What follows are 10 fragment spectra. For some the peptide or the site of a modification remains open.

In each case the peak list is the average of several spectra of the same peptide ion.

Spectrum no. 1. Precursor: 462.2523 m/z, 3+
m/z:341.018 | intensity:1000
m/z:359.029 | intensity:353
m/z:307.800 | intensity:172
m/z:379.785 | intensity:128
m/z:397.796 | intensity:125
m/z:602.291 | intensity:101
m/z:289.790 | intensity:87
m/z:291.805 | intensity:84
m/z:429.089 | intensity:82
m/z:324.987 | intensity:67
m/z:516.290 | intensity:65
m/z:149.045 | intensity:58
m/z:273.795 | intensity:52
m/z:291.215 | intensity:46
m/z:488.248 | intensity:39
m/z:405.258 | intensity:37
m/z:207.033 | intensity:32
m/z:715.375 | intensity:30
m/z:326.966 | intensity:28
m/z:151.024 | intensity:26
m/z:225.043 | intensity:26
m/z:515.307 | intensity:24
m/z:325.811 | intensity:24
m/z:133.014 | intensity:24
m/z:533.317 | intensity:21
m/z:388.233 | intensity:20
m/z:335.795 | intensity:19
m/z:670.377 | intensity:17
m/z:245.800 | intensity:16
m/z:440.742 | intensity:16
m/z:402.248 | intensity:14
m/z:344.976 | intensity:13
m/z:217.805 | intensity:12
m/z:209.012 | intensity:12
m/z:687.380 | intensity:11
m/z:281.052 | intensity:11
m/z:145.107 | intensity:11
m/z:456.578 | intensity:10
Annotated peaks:
* 291.22 = y1 +K(+144.10)
* 405.26 = y2 +N
* 533.32 = y3 +Q
* 670.38 = y4 +H
* 488.25 = b3 +(+144.10)-VED
* 602.29 = b4 +N
* 715.38 = b5 +I
* 388.23 = y2-NH3
* 515.31 = y3-H2O
* 516.29 = y3-NH3
* 440.74 = y6-NH3^2+
* 687.38 = a5
* 456.58 = precursor-NH3^3+
* 145.11 = whole tag
Best candidate: (+144.10)-VEDNIHQNK(+144.10), 90%
Chemical formula: C53[13C]6H97N17[15N]2O19; Residues the ladder does not order: V1-D3

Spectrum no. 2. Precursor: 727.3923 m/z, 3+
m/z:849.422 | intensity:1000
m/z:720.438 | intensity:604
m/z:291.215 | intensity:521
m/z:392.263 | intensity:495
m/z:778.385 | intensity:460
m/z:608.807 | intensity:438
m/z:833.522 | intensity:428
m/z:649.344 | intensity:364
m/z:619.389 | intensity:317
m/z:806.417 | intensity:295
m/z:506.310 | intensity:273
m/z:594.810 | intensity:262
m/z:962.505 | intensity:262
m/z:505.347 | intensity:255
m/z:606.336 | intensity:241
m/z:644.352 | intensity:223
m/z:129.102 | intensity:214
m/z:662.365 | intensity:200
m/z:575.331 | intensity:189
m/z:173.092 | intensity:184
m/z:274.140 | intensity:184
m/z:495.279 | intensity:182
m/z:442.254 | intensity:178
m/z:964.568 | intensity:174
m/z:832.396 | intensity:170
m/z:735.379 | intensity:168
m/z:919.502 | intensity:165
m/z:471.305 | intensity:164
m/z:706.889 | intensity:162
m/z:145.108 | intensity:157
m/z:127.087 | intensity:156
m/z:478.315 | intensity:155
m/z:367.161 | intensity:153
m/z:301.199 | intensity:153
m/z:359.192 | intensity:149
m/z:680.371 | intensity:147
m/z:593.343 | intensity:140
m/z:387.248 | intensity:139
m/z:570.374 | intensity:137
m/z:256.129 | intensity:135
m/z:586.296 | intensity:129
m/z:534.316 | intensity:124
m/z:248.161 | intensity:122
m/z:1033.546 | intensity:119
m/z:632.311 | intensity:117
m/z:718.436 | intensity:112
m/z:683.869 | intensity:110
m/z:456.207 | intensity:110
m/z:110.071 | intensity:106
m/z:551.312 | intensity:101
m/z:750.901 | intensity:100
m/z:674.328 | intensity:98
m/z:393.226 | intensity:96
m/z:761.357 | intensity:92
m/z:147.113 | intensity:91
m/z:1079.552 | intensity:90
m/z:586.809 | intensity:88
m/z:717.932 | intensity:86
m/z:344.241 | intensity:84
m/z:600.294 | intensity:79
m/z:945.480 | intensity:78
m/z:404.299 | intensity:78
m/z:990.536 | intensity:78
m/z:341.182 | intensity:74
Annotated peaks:
* 291.22 = y1 +K(+144.10)
* 392.26 = y2 +T
* 505.35 = y3 +L
* 619.39 = y4 +N
* 720.44 = y5 +T
* 833.52 = y6 +I
* 964.57 = y7 +M
* 551.31 = y8^2+ +H
* 750.90 = y12^2+
* 393.23 = b2 +(+144.10)-TF
* 506.31 = b3 +L
* 593.34 = b4 +S
* 680.37 = b5 +S
* 1079.55 = b9
* 608.81 = b10^2+ +H
* 674.33 = b11^2+ +M
* 945.48 = b16^2+
* 575.33 = b4-H2O
* 662.37 = b5-H2O
* 600.29 = b10-NH3^2+
* 478.32 = a3
* 110.07 = imm. H
* 145.11 = whole tag
Best candidate: (+144.10)-TFLSSPSTNHMITNLTK(+144.10), 99%
Chemical formula: C90[13C]6H158N24[15N]2O29S; Residues the ladder does not order: T1-F2, P6-N9

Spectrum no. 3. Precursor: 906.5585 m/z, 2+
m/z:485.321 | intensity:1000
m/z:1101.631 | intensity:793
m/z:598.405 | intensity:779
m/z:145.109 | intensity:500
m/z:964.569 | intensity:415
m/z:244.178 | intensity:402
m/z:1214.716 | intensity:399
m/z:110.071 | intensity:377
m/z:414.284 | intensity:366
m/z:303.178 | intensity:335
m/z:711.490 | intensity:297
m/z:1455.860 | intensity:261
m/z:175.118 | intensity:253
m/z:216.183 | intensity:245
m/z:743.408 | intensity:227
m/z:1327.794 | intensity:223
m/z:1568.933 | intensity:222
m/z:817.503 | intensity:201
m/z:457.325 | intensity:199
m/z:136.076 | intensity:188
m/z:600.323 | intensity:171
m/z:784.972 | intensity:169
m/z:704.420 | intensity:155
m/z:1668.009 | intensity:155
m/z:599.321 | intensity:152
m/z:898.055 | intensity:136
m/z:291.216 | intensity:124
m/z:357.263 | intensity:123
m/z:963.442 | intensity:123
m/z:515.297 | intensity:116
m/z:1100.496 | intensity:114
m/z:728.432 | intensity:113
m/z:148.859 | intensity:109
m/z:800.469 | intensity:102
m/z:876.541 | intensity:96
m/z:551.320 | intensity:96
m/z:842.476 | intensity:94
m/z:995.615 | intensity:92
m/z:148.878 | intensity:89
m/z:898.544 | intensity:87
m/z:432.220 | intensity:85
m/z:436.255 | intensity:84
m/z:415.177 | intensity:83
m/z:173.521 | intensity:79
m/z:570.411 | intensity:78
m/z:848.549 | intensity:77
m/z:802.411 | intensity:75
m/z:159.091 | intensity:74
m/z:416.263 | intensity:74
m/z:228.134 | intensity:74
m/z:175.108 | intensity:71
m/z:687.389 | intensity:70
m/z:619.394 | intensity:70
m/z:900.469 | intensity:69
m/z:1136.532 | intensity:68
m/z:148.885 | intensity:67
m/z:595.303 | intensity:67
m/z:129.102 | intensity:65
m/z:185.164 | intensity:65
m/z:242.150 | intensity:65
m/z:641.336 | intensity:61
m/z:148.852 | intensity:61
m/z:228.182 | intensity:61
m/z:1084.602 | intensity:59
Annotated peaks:
* 175.12 = y1 +R
* 303.18 = y2 +Q
* 432.22 = y3 +E
* 704.42 = y4 +K(+144.10)
* 817.50 = y5 +L
* 964.57 = y6 +F
* 1101.63 = y7 +H
* 551.32 = y7^2+
* 1214.72 = y8 +L
* 1327.79 = y9 +L
* 1455.86 = y11 +GA
* 728.43 = y11^2+
* 1568.93 = y12 +L
* 784.97 = y12^2+
* 244.18 = b1 +(+144.10)-V
* 357.26 = b2 +L
* 414.28 = b3 +G
* 485.32 = b4 +A
* 598.41 = b5 +L
* 711.49 = b6 +L
* 848.55 = b7 +H
* 995.62 = b8 +F
* 687.39 = y4-NH3
* 800.47 = y5-NH3
* 1084.60 = y7-NH3
* 216.18 = a1
* 457.33 = a4
* 570.41 = a5
* 898.06 = precursor-NH3^2+
* 242.15 = int. LGA
* 110.07 = imm. H
* 145.11 = whole tag
* 898.54 = precursor-NH3^2+ isotope
Best candidate: (+144.10)-VLGALLHFLK(+144.10)EQR, 99%
Chemical formula: C79[13C]6H142N22[15N]2O19; Residues the ladder does not order: none

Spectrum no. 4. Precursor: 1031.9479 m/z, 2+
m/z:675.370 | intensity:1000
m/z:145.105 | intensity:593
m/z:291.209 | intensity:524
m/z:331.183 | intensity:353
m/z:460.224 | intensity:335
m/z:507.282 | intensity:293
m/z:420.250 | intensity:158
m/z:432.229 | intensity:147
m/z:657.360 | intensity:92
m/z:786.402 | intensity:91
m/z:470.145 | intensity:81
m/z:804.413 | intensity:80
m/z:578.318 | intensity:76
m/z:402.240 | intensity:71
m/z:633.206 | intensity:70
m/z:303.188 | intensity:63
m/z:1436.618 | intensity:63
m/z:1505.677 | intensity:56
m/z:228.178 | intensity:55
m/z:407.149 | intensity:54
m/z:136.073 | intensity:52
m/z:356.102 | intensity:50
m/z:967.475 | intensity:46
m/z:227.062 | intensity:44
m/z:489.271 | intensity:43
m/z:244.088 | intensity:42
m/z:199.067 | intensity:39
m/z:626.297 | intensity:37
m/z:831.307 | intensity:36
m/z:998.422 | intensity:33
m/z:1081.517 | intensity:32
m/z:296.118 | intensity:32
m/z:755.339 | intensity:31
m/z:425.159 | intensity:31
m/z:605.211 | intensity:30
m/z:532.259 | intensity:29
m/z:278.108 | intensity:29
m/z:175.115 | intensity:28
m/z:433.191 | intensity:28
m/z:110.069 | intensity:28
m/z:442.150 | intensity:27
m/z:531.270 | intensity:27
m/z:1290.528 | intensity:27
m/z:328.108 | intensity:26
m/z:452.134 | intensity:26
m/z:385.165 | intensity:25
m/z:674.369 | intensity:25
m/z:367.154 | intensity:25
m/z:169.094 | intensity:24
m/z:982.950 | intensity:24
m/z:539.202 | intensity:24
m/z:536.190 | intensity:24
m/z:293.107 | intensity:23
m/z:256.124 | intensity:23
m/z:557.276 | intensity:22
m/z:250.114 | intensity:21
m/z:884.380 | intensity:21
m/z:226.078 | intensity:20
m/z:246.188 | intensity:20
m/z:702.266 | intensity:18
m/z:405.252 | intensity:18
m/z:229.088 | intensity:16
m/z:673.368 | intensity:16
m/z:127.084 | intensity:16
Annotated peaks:
* 291.21 = y1 +K(+144.10)
* 420.25 = y2 +E
* 507.28 = y3 +S
* 578.32 = y4 +A
* 675.37 = y5 +P
* 804.41 = y6 +E
* 967.48 = y7 +Y
* 1081.52 = y8 +N
* 331.18 = b1 +(+144.10)-W
* 460.22 = b2 +E
* 557.28 = b3 +P
* 402.24 = y2-H2O
* 489.27 = y3-H2O
* 657.36 = y5-H2O
* 786.40 = y6-H2O
* 532.26 = y8-H2O^2+
* 1505.68 = y12-H3PO4
* 626.30 = b4-H3PO4
* 755.34 = b5-H3PO4
* 884.38 = b6-H3PO4
* 998.42 = b7-H3PO4
* 1290.53 = b9-H3PO4
* 303.19 = a1
* 432.23 = a2
* 982.95 = precursor-H3PO4^2+
* 169.09 = int. PA
* 226.08 = int. EN-H2O
* 244.09 = int. EN
* 250.11 = int. NY-CO
* 256.12 = int. PAS
* 278.11 = int. NY
* 293.11 = int. YE
* 385.17 = int. EPAS
* 407.15 = int. ENY
* 536.19 = int. EENY
* 136.07 = imm. Y
* 145.11 = whole tag
Best candidate: (+144.10)-WEPS(+79.97)EENYEPASEK(+144.10), 99%
Chemical formula: C82[13C]6H128N19[15N]2O34P; Residues the ladder does not order: S4-E6

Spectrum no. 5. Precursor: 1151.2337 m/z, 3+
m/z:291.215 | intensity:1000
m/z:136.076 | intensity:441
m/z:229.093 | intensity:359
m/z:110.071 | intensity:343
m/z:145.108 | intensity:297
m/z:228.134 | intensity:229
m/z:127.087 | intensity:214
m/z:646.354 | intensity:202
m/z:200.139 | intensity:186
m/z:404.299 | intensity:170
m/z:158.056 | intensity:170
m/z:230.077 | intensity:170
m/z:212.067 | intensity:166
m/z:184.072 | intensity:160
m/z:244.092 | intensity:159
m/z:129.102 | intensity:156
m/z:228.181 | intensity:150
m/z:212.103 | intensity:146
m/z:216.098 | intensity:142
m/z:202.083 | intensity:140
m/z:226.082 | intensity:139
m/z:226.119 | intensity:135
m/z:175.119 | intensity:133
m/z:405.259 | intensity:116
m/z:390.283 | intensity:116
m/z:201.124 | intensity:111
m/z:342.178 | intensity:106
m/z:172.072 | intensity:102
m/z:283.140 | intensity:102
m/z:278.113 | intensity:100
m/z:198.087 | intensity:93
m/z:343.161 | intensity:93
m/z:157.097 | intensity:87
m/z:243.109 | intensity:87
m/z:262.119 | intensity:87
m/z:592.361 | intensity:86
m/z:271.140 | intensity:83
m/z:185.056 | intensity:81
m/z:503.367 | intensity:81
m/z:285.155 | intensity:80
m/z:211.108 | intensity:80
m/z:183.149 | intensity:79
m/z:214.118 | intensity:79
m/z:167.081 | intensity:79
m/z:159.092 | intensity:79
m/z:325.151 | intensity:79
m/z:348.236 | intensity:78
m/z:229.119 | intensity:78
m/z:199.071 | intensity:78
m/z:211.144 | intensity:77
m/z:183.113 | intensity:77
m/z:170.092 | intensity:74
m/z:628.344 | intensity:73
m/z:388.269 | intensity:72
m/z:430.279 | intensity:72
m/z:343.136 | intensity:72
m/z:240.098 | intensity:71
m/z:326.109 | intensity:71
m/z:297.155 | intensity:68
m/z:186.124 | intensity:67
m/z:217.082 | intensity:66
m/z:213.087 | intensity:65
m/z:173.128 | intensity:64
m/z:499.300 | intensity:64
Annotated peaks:
* 291.22 = y1 +K(+144.10)
* 390.28 = y2 +V
* 503.37 = y3 +L
* 430.28 = b3 +(+144.10)-VSV
* 646.35 = b5 +SE
* 499.30 = b4-H2O
* 628.34 = b5-H2O
* 343.16 = int. DVQ
* 110.07 = imm. H
* 159.09 = imm. W
* 145.11 = whole tag
Best candidate: (+144.10)-VSVSEINFDSAVDDVQWC(+57.02)GNNHMTVLVK(+144.10), 60%

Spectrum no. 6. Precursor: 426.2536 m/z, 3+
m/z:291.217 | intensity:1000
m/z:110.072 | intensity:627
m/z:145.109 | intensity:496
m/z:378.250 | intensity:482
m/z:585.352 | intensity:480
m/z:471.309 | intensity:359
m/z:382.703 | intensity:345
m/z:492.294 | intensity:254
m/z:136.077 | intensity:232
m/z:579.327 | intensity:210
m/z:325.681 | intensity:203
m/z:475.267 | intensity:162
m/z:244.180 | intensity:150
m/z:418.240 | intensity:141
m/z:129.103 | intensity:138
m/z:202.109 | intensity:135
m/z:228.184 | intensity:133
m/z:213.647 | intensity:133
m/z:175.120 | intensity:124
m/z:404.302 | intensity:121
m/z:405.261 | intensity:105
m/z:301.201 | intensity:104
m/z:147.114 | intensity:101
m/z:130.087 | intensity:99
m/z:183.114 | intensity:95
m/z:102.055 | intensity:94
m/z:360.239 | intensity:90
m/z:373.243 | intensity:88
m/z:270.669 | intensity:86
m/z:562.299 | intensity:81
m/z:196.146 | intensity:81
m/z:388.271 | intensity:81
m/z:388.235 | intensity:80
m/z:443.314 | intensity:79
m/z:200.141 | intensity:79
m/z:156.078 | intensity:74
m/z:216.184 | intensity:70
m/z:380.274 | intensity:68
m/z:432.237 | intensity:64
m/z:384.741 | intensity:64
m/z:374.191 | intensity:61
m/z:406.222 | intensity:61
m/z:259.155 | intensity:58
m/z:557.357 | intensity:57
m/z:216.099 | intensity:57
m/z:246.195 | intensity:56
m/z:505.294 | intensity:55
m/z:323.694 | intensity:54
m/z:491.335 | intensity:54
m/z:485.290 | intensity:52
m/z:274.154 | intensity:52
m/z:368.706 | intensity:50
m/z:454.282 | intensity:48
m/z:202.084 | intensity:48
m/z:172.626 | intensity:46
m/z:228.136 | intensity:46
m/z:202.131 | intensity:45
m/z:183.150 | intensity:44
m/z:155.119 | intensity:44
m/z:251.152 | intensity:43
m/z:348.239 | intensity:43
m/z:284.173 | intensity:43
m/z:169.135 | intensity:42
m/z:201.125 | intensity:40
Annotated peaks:
* 291.22 = y1 +K(+144.10)
* 378.25 = y2 +S
* 492.29 = y3 +N
* 579.33 = y4 +S
* 244.18 = b1 +(+144.10)-V
* 471.31 = b3 +QV
* 585.35 = b4 +N
* 360.24 = y2-H2O
* 475.27 = y3-NH3
* 562.30 = y4-NH3
* 454.28 = b3-NH3
* 216.18 = a1
* 443.31 = a3
* 557.36 = a4
* 145.11 = whole tag
Best candidate: (+144.10)-VQVNISNSK(+144.10), 99%
Chemical formula: C49[13C]6H97N15[15N]2O17; Residues the ladder does not order: Q2-V3

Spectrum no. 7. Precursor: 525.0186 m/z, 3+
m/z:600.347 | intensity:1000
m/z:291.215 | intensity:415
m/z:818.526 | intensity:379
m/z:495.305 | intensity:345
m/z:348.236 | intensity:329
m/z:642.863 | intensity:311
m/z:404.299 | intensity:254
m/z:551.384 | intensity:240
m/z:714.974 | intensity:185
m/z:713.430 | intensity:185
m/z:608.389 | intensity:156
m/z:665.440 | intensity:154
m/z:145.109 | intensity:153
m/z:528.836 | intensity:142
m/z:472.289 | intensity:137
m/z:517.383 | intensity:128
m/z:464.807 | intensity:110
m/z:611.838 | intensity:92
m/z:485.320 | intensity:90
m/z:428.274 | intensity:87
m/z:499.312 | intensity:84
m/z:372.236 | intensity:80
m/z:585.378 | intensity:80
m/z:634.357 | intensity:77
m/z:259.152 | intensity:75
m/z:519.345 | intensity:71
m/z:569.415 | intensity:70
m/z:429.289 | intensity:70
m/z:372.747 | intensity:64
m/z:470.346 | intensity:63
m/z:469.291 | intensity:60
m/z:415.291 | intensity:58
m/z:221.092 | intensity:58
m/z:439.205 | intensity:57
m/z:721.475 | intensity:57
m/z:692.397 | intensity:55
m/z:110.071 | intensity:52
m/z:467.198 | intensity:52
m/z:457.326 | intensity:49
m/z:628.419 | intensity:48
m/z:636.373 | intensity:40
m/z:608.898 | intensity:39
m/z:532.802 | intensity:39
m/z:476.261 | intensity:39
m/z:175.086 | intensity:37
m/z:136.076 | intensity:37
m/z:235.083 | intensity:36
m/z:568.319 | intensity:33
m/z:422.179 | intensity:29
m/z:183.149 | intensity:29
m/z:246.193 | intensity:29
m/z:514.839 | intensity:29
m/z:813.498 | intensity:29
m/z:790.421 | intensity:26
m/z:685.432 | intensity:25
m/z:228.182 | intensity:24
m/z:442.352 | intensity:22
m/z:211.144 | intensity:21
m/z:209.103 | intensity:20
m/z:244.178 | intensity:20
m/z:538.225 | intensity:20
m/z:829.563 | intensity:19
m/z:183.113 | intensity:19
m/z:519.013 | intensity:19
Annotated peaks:
* 291.22 = y1 +K(+144.10)
* 404.30 = y2 +L
* 517.38 = y3 +L
* 829.56 = y6 +IAQ
* 551.38 = y7^2+ +K(+144.10)
* 608.90 = y8^2+ +D
* 665.44 = y9^2+ +I
* 244.18 = b1 +(+144.10)-V
* 472.29 = b3 +ID
* 372.75 = b4^2+ +K(+144.10)
* 429.29 = b5^2+ +I
* 464.81 = b6^2+ +A
* 528.84 = b7^2+ +Q
* 585.38 = b8^2+ +L
* 628.42 = y4-NH3
* 519.01 = precursor-H2O^3+
* 519.35 = precursor-NH3^3+
* 457.33 = int. K(+144.10)IA
* 145.11 = whole tag
Best candidate: (+144.10)-VIDK(+144.10)IAQLLK(+144.10), 99%
Chemical formula: C65[13C]9H133N16[15N]3O17; Residues the ladder does not order: none

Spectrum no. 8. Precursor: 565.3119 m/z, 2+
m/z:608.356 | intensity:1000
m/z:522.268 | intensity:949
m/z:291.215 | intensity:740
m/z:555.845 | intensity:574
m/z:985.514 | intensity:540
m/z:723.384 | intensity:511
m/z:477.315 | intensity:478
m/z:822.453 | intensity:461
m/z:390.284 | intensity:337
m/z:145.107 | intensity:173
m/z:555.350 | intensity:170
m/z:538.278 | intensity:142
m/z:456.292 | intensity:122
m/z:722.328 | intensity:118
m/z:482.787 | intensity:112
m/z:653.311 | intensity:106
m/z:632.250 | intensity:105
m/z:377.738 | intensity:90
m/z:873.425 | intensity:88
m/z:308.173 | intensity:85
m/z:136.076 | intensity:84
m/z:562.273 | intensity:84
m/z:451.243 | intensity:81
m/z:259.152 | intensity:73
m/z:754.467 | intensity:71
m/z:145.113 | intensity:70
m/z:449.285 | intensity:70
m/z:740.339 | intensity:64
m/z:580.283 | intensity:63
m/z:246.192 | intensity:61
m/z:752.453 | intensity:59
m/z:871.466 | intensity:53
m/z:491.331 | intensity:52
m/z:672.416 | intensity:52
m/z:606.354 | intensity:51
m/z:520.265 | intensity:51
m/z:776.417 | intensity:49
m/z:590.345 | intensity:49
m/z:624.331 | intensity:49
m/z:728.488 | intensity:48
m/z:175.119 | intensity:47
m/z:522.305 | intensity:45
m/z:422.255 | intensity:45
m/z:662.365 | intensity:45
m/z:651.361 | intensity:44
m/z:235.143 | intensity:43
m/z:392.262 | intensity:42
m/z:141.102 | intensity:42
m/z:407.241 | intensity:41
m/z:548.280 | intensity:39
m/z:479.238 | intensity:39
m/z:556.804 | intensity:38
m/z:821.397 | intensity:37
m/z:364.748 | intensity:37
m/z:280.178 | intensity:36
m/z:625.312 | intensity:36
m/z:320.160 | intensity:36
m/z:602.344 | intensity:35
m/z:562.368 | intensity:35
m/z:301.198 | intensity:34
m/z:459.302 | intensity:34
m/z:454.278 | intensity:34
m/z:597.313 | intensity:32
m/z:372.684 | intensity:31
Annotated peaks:
* 291.22 = y1 +K(+144.10)
* 390.28 = y2 +V
* 477.32 = y3 +S
* 608.36 = y4 +M
* 723.38 = y5 +D
* 822.45 = y6 +V
* 308.17 = b1 +(+144.10)-Y
* 407.24 = b2 +V
* 522.27 = b3 +D
* 653.31 = b4 +M
* 740.34 = b5 +S
* 459.30 = y3-H2O
* 590.35 = y4-H2O
* 722.33 = b5-H2O
* 821.40 = b6-H2O
* 280.18 = a1
* 625.31 = a4
* 556.80 = precursor-NH3^2+
* 136.08 = imm. Y
* 145.11 = whole tag
Best candidate: (+144.10)-YVDMSVK(+144.10), 99%
Chemical formula: C45[13C]6H84N10[15N]2O14S; Residues the ladder does not order: none

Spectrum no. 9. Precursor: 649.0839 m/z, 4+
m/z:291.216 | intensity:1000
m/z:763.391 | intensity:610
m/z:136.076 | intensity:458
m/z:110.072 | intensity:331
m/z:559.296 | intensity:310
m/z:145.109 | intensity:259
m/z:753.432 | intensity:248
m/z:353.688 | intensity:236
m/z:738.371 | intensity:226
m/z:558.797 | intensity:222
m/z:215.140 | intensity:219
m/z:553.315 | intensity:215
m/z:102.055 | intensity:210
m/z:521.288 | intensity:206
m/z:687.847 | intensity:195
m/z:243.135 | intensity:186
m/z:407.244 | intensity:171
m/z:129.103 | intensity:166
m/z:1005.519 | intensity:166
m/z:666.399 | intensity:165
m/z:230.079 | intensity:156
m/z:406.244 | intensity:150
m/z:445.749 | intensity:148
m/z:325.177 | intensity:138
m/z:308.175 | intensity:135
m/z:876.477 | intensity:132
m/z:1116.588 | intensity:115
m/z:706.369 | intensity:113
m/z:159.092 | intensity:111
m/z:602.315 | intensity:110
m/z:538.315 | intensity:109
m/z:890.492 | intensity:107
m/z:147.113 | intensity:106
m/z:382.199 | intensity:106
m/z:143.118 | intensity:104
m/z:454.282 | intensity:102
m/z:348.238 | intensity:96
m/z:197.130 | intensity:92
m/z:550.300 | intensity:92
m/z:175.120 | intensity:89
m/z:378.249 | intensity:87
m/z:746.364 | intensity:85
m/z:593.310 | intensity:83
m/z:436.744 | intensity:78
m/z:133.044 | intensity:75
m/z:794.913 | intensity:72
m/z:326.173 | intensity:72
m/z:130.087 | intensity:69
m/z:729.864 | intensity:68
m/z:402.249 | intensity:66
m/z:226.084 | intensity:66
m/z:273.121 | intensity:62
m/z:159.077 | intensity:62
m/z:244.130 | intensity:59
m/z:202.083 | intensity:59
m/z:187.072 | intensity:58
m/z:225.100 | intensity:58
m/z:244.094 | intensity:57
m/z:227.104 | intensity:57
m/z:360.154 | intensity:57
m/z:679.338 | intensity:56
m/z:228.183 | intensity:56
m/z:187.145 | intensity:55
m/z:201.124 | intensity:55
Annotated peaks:
* 291.22 = y1 +K(+144.10)
* 406.24 = y2 +D
* 553.32 = y3 +F
* 666.40 = y4 +L
* 753.43 = y5 +S
* 890.49 = y6 +H
* 445.75 = y6^2+
* 1116.59 = y8 +PE
* 558.80 = y8^2+
* 602.32 = y9^2+ +S
* 687.85 = y11^2+ +GN
* 738.37 = y12^2+ +T
* 794.91 = y13^2+ +L
* 308.18 = b1 +(+144.10)-Y
* 407.24 = b2 +V
* 521.29 = b3 +N
* 706.37 = b5 +QG
* 763.39 = b6 +G
* 876.48 = b7 +L
* 1005.52 = b8 +E
* 436.74 = y6-H2O^2+
* 593.31 = y9-H2O^2+
* 679.34 = y11-NH3^2+
* 729.86 = y12-NH3^2+
* 746.36 = b6-NH3
* 159.08 = int. TG
* 187.15 = int. LT-CO
* 197.13 = int. LT-H2O
* 201.12 = int. SL
* 202.08 = int. NS
* 215.14 = int. LT
* 225.10 = int. HS
* 227.10 = int. PE
* 243.14 = int. LE
* 273.12 = int. TGN
* 360.15 = int. TGNS
* 102.06 = imm. E
* 110.07 = imm. H
* 136.08 = imm. Y
* 145.11 = whole tag
Best candidate: (+144.10)-YVNQGGLELTGNSPEHSLFDK(+144.10), 99%
Chemical formula: C109[13C]6H177N29[15N]2O37; Residues the ladder does not order: Q4-G5, G11-N12, P14-E15

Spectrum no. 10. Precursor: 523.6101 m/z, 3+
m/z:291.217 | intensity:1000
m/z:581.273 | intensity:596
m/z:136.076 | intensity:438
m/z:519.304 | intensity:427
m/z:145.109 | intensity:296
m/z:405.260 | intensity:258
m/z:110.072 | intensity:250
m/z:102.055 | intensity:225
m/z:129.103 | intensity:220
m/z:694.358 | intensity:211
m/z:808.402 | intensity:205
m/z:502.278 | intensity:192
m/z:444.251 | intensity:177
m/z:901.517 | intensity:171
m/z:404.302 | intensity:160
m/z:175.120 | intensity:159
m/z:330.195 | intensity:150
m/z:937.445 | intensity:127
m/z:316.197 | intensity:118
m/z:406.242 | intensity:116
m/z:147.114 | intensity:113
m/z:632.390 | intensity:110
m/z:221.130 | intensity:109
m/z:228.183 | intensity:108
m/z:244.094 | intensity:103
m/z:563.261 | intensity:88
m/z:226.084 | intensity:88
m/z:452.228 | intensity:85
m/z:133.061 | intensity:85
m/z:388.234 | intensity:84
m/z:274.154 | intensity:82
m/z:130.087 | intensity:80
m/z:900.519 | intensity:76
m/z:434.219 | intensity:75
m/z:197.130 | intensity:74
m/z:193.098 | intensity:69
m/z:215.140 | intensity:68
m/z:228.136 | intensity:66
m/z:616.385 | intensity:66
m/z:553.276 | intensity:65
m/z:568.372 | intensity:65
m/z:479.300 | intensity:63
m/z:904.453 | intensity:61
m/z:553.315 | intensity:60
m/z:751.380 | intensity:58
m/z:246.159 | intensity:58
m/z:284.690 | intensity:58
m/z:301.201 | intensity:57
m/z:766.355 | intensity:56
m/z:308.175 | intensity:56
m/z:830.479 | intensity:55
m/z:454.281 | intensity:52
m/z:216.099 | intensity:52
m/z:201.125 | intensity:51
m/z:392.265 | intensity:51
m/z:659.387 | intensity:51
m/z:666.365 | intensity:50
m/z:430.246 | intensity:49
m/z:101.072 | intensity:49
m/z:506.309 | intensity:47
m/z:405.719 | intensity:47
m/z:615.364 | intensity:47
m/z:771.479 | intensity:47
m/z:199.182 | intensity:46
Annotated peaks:
* 291.22 = y1 +K(+144.10)
* 405.26 = y2 +N
* 519.30 = y3 +N
* 632.39 = y4 +L
* 308.18 = b1 +(+144.10)-Y
* 452.23 = b3 +GS
* 581.27 = b4 +E
* 694.36 = b5 +I
* 808.40 = b6 +N
* 937.45 = b7 +E
* 388.23 = y2-NH3
* 502.28 = y3-NH3
* 615.36 = y4-NH3
* 434.22 = b3-H2O
* 563.26 = b4-H2O
* 553.28 = a4
* 666.37 = a5
* 216.10 = int. NE-CO
* 226.08 = int. NE-H2O
* 228.14 = int. IN
* 244.09 = int. NE
* 102.06 = imm. E
* 136.08 = imm. Y
* 145.11 = whole tag
Best candidate: (+144.10)-YGSEINELNNK(+144.10), 99%
Chemical formula: C62[13C]6H109N17[15N]2O23; From protein: Structural maintenance of chromosomes protein 3 homolog (PFD0685c, Q8I1U7); Protein's organism: Plasmodium falciparum; Residues the ladder does not order: G2-S3

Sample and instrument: The biological material was derived from Plasmodium falciparum. Fragmented by HCD.